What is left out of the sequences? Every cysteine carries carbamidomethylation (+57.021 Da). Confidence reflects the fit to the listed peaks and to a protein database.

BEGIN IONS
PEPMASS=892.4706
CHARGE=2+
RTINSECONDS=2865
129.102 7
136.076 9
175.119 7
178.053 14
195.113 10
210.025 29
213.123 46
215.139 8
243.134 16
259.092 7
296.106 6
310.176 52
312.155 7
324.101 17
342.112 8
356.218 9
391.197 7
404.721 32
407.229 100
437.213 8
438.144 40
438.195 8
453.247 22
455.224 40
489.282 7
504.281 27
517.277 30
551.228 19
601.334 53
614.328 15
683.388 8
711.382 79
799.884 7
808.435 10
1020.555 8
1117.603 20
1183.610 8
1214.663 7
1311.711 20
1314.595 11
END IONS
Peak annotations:
213.123	y2 +PP
310.176	y3 +P
407.229	y4 +P
504.281	y5 +P
1020.555	y11
1117.603	y12 +P
1214.663	y13 +P
1311.711	y14 +P
195.113	y2-H2O
455.224	b6-H2O
517.277	int PPPGPA
Proposed peptide: ASAGSVPPPPPPGPAPPPPP
Assignment confidence: good
Other possibilities: ASAGSVPPPPPPGAPPPPPP (speculative)
Formula: C84H126N20O23
Share of listed intensity explained: 43%
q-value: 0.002
Protein: Adenylyl cyclase-associated protein (PLOB_00029836, A0ABN8NUV2)
Location: 210-229
Organism: Porites lobata
Peptide ends: one end was not made by the enzyme

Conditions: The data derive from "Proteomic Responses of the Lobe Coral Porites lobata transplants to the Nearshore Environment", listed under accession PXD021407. Sampled organism(s): Porites lobata. Protein digestion was performed with trypsin. Mass spectrometer Q Exactive, fragmentation HCD.